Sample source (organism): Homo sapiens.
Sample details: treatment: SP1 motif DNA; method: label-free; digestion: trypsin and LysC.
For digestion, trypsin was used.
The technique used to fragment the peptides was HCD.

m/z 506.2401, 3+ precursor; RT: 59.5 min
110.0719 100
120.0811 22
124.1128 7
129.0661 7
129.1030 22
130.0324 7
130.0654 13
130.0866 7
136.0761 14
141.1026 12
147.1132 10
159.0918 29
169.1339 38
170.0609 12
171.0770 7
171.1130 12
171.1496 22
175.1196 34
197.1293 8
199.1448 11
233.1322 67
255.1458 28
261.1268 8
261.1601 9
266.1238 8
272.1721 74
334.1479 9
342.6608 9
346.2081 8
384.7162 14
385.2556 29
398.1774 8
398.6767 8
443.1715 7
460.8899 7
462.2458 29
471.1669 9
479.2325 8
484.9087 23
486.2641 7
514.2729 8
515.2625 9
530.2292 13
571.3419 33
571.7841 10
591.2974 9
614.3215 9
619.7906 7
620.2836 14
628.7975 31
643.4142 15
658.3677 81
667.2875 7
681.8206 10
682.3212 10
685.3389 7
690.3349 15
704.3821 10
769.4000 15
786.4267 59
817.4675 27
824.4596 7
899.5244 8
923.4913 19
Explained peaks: 175.1196 (y1 +R) | 272.1721 (y2 +P) | 385.2556 (y3 +L) | 571.3419 (y4 +W) | 658.3677 (y5 +S) | 786.4267 (y6 +Q) | 923.4913 (y7 +H) | 462.2458 (y7++) | 628.7975 (y10++ +DSM) | 685.3389 (y11++ +I) | 261.1268 (b2 +M[Oxidation]I) | 255.1458 (y2-NH3) | 769.4000 (y6-NH3) | 384.7162 (y6-H2O++) | 619.7906 (y10-H2O++) | 620.2836 (y10-NH3++) | 197.1293 (b2-CH4SO) | 530.2292 (b5-CH4SO) | 667.2875 (b6-CH4SO) | 233.1322 (a2) | 484.9087 (prec-CH4SO+++) | 266.1238 (int HQ) | 471.1669 (int DSMH) | 515.2625 (int QSWL) | 110.0719 (immonium H) | 159.0918 (immonium W)
Candidate sequences:
  M[Oxidation]IDSMHQSWLPR (0.99)
PTMs: oxidation on M1 | Chemical formula: C65H101N19O19S2 | Intensity explained: 63% | Organism: Homo sapiens | Precursor neutral mass: 1515.698 Da | Residues whose order the peaks leave open: D3-M5